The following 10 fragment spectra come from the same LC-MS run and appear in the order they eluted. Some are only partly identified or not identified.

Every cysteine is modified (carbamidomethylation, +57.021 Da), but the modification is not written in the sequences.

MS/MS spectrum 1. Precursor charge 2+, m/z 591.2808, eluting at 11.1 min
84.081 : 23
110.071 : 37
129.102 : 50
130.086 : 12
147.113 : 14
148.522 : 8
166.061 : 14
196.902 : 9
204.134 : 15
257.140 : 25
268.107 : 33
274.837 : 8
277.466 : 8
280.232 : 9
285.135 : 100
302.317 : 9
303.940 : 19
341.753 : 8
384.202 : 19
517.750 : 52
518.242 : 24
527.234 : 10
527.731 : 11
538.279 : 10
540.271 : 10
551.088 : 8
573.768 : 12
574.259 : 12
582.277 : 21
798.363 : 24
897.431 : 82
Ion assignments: immonium K-NH3 = 84.08, immonium H = 110.07, y1-H2O = 129.10, y1-NH3 = 130.09, y1 = 147.11, y2 = 204.13, a2 = 257.14, b2 = 285.14, b3 = 384.20, y9²⁺ = 517.75, y5 = 540.27, precursor-H2O²⁺ = 582.28, y7 = 798.36, y8 = 897.43
Sequence: FHVEEEGKGK with a sodium ion in place of a proton (+21.982 Da) (unlocalised) [90%]
Precursor neutral mass: 1180.547 Da

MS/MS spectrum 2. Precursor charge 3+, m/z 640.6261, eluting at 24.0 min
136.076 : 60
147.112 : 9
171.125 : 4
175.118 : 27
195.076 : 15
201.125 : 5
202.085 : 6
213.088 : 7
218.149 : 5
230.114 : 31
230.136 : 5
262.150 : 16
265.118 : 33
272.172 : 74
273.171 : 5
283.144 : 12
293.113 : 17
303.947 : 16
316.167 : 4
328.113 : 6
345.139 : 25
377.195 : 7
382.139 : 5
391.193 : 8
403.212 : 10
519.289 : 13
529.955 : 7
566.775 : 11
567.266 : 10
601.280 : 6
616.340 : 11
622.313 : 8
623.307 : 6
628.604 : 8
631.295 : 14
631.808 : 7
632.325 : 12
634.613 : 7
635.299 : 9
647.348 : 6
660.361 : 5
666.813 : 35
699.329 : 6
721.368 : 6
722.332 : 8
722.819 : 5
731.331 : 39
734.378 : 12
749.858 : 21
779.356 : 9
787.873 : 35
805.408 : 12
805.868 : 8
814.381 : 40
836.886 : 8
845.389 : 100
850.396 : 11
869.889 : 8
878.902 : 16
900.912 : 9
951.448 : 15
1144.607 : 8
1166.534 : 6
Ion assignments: immonium Y = 136.08, y1 = 175.12, y2 = 262.15, a2 = 265.12, b2 = 293.11, y3 = 391.19, y7²⁺ = 403.21, y4 = 519.29, precursor-H2O³⁺ = 634.61, y11²⁺ = 635.30, y5 = 647.35, y12²⁺ = 699.33, y6 = 734.38, y13²⁺ = 749.86, y7 = 805.41, y14-NH3²⁺ = 805.87, y14²⁺ = 814.38, y15-H2O²⁺ = 869.89, y15²⁺ = 878.90
Sequence: YEETQAELEASQKESR, carrying a sodium ion in place of a proton (+21.982 Da) at an undetermined site [90%]
Protein match: Myosin-4 (Myh4, Q5SX39) | Location: 1464-1479 | Precursor neutral mass: 1918.856 Da

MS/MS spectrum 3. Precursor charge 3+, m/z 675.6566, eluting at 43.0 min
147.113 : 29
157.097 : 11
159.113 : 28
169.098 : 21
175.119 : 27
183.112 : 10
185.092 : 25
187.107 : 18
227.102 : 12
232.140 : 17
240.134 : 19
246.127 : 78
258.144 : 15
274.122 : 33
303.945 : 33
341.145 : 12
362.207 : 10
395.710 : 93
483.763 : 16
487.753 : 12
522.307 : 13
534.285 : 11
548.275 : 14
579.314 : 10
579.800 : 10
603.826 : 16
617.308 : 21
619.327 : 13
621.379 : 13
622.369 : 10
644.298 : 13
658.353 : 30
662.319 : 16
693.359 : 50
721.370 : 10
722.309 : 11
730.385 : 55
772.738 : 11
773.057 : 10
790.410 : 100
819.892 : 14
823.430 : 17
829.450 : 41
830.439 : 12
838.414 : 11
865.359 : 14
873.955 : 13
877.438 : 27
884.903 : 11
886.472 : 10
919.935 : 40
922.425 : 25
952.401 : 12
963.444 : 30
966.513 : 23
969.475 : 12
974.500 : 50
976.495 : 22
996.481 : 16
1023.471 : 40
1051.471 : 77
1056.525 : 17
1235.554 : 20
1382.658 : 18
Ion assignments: none made
Sequence: unidentified
Precursor neutral mass: 2023.948 Da

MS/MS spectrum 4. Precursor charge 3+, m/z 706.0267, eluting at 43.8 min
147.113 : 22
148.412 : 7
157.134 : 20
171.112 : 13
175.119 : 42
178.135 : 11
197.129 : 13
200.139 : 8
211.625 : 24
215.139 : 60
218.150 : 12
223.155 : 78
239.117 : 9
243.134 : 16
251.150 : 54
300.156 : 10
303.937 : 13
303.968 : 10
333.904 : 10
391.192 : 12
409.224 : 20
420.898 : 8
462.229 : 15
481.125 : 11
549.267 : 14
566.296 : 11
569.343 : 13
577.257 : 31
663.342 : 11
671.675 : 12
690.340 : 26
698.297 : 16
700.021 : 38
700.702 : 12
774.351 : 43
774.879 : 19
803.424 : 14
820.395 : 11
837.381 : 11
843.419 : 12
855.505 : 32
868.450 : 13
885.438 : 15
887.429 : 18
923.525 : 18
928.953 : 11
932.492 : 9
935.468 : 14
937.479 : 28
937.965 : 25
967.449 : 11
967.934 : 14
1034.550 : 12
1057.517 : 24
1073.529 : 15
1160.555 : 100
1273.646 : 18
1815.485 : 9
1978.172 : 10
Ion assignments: y1 = 175.12, b2 = 200.14, y3 = 409.22, y6 = 774.35, y7 = 887.43, b8-NH3 = 937.48, y9 = 1073.53, y10 = 1160.56, y11 = 1273.65
Sequence: AKRNQENISSVLYSDSFR picked at isotope +2 [85%]; something unlisted [15%]
Protein match: Nebulin (Neb, A0A571BF58) | Location: 7242-7259 | Precursor neutral mass: 2115.058 Da (M+2 peak) | Order taken from the database: A1-K2, R3-N7, S10-V11, Y13-D15, S16-F17

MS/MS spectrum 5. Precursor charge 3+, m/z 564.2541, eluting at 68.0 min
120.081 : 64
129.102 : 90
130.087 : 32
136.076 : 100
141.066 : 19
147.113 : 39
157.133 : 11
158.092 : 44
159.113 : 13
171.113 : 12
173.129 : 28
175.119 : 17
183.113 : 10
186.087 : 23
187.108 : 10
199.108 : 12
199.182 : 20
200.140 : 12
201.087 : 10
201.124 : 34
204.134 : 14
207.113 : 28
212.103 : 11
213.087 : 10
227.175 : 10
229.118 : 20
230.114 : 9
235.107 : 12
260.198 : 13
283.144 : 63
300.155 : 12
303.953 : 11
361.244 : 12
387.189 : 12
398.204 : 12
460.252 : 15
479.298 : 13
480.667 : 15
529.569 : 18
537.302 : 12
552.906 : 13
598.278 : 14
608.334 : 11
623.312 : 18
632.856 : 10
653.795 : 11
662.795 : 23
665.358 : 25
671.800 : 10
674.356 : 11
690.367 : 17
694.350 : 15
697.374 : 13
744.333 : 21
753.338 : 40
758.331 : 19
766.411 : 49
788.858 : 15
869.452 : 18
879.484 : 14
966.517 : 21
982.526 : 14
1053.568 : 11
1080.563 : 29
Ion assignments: y1-H2O = 129.10, y1-NH3 = 130.09, immonium Y = 136.08, y1 = 147.11, a2 = 158.09, b2 = 186.09, y2 = 260.20, y3 = 361.24, y11-H2O²⁺ = 662.80, y11²⁺ = 671.80, y12-H2O²⁺ = 744.33, y12²⁺ = 753.34, y13²⁺ = 788.86
Sequence: NAYEESLDQLETLK with a calcium ion in place of two protons (+37.947 Da); the site is not settled [40%]; something unlisted [60%]
Precursor neutral mass: 1689.740 Da

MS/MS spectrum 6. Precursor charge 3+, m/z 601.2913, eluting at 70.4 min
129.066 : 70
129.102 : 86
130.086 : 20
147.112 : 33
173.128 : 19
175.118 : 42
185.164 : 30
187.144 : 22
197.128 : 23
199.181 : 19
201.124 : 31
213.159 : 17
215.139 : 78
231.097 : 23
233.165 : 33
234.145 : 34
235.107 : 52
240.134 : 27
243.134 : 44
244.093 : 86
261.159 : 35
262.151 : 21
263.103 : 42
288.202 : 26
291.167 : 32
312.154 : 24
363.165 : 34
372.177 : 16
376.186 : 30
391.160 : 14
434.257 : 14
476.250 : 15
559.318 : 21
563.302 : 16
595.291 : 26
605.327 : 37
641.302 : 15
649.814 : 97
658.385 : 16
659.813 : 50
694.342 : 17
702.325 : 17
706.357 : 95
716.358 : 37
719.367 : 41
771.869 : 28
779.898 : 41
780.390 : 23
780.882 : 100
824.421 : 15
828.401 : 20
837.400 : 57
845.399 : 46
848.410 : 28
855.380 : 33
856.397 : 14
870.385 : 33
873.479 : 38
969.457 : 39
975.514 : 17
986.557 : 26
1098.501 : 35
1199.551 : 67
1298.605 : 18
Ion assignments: b2 = 129.07, y1-H2O = 129.10, y1-NH3 = 130.09, y1 = 147.11, VT-CO internal = 173.13, LV-CO internal = 185.16, VT internal = 201.12, LV internal = 213.16, TE internal = 231.10, FL-CO internal = 233.17, y2 = 234.15, DF-CO internal = 235.11, b3 = 244.09, FL internal = 261.16, DF internal = 263.10, y3 = 291.17, a4 = 363.17, DFL internal = 376.19, b4 = 391.16, precursor-H2O³⁺ = 595.29, y7 = 605.33, y13-NH3²⁺ = 641.30, y13²⁺ = 649.81, y14²⁺ = 706.36, y8 = 719.37, y15²⁺ = 779.90, y16-H2O²⁺ = 828.40, y16²⁺ = 837.40, y9 = 870.39, y10 = 969.46, y11 = 1098.50, y12 = 1199.55, y13 = 1298.61
Sequence: GADFLVTEVENGGSLGSK plus a sodium ion in place of a proton (+21.982 Da), site not determined [90%]
Protein match: Pyruvate kinase PKM (Pkm, P52480) | Location: 189-206 | Precursor neutral mass: 1800.852 Da

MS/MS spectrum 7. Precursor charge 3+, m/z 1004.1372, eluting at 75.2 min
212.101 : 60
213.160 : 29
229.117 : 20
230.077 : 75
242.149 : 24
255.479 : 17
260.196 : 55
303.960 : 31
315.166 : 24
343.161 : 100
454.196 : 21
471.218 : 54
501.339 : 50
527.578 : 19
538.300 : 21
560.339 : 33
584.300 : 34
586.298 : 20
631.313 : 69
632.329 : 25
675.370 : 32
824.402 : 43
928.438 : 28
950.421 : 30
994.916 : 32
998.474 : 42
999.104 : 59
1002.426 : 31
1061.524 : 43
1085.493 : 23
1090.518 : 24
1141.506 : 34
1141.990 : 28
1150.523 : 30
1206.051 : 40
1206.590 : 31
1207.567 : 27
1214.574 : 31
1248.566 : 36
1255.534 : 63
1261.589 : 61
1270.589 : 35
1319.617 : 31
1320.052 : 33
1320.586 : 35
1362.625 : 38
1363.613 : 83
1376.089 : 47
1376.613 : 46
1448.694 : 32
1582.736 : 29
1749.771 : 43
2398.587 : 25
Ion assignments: DL internal = 229.12, b2 = 230.08, LQ internal = 242.15, y2 = 260.20, a3 = 315.17, b3 = 343.16, b4-NH3 = 454.20, b4 = 471.22, y4 = 501.34, b5 = 584.30, y10²⁺ = 631.31, y14²⁺ = 824.40, precursor-NH3³⁺ = 998.47, y8 = 1061.52, y20-NH3²⁺ = 1141.51, b11 = 1248.57, b22²⁺ = 1255.53, y22-H2O²⁺ = 1261.59, y22²⁺ = 1270.59, b12 = 1363.61, b24²⁺ = 1376.09, y25²⁺ = 1448.69, b16 = 1749.77
Sequence: NDLQLQVQSEADSLADAEERCDQLIK with a sodium ion in place of a proton (+21.982 Da); the site is not settled [40%]; something unlisted [60%]
Precursor neutral mass: 3009.390 Da

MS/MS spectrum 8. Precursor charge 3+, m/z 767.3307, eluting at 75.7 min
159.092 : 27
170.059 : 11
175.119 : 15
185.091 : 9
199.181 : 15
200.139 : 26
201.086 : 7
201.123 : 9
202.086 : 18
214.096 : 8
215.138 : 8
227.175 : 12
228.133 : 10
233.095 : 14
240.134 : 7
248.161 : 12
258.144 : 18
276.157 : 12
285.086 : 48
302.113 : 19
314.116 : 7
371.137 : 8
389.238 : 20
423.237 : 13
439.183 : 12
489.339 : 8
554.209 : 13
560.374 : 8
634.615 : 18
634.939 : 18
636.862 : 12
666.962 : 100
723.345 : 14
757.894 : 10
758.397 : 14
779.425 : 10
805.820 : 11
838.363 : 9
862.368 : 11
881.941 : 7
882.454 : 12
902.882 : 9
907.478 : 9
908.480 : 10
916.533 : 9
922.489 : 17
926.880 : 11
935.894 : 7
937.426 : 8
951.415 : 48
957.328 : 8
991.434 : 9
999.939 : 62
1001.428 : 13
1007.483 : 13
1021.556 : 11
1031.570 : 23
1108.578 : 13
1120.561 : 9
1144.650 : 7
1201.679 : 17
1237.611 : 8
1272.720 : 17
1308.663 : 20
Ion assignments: immonium W = 159.09, y2-H2O = 258.14, y2 = 276.16, b2 = 302.11, y3 = 389.24, DPPE internal = 439.18, PPEDD internal = 554.21, y17³⁺ = 666.96, y12²⁺ = 723.35, y6 = 779.43, y14²⁺ = 838.36, y15²⁺ = 902.88, y7 = 907.48, y7 iso1 = 908.48, y16²⁺ = 951.42, y17-NH3²⁺ = 991.43, y17²⁺ = 999.94
Sequence: WDPPEDDGGCEIQNYILEK, carrying a sodium ion in place of a proton (+21.982 Da) at an undetermined site [90%]
Protein match: Titin (Ttn, A2ASS6) | Location: 20106-20124 | Precursor neutral mass: 2298.970 Da

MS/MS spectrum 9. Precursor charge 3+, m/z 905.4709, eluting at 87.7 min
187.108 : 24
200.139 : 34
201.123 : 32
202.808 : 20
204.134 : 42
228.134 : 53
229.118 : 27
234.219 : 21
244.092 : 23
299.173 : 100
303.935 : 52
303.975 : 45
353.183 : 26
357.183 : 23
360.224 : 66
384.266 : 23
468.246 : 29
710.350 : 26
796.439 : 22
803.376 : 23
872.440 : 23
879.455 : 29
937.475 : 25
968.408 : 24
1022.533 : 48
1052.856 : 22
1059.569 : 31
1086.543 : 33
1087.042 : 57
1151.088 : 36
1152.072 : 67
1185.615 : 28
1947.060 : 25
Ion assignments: y2-NH3 = 187.11, y2 = 204.13, b3 = 299.17, y4 = 360.22, b7-NH3 = 710.35, y15²⁺ = 872.44, y19²⁺ = 1086.54, y19²⁺ iso1 = 1087.04, y20²⁺ = 1151.09
Sequence: ALNLEEGIEYEFRVYAENIVGVGK picked at isotope +2 [50%]; ALNLEEGIEYEFRVYAEN[+0.9840]IVGVGK picked at isotope +1 [35%]
Protein match: Titin (Ttn, A2ASS6) | Location: 25273-25296 | Precursor neutral mass: 2713.391 Da (M+2 peak)

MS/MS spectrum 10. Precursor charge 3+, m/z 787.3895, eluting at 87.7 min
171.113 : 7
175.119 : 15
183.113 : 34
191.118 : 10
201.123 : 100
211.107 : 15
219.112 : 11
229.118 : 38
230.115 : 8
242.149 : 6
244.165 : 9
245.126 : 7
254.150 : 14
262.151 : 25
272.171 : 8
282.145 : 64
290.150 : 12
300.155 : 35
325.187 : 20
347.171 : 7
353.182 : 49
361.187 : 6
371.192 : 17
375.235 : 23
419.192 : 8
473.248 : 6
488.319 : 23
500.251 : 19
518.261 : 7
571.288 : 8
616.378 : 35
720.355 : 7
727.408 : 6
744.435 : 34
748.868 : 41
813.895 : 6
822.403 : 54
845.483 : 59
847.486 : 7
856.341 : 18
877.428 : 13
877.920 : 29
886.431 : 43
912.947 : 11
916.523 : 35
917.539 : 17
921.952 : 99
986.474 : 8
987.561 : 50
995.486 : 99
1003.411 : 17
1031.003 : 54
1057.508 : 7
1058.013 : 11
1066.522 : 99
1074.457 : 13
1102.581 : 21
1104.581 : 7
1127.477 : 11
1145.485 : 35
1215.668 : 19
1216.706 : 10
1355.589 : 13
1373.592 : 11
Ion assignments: VA internal = 171.11, y1 = 175.12, AF-CO internal = 191.12, a2 = 201.12, b2-H2O = 211.11, AF internal = 219.11, b2 = 229.12, TQ internal = 230.12, QL internal = 242.15, y2-NH3 = 245.13, y2 = 262.15, b3-H2O = 282.15, AAF internal = 290.15, b3 = 300.16, FAQ internal = 347.17, b4-H2O = 353.18, AAFA internal = 361.19, b4 = 371.19, y3 = 375.24, y4 = 488.32, b5-H2O = 500.25, b5 = 518.26, b6-H2O = 571.29, y5 = 616.38, y13²⁺ = 720.36, y6-NH3 = 727.41, y6 = 744.44, y14²⁺ = 748.87, y15-NH3²⁺ = 813.90, y15²⁺ = 822.40, y7 = 845.48, y16-H2O²⁺ = 877.43, y16-NH3²⁺ = 877.92, y16²⁺ = 886.43, y17-H2O²⁺ = 912.95, y8 = 916.52, y17²⁺ = 921.95, y18-H2O²⁺ = 986.47, y9 = 987.56, y18²⁺ = 995.49, y19²⁺ = 1031.00, y20-H2O²⁺ = 1057.51, y20-NH3²⁺ = 1058.01, y20²⁺ = 1066.52, y10 = 1102.58, b11-H2O = 1127.48, b11 = 1145.49, y11 = 1215.67, b13-H2O = 1355.59, b13 = 1373.59
Sequence: EVAAFAQFGSDLDAATQQLLSR with a sodium ion in place of a proton (+21.982 Da); the site is not settled [90%]
Protein match: ATP synthase F(1) complex subunit alpha, mitochondrial (Atp5f1a, Q03265) | Location: 442-463 | Precursor neutral mass: 2359.147 Da

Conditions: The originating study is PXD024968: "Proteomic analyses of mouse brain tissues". The sample derives from Mus musculus. Digestion protease: trypsin. MS2 spectra: HCD, acquired on Q Exactive HF.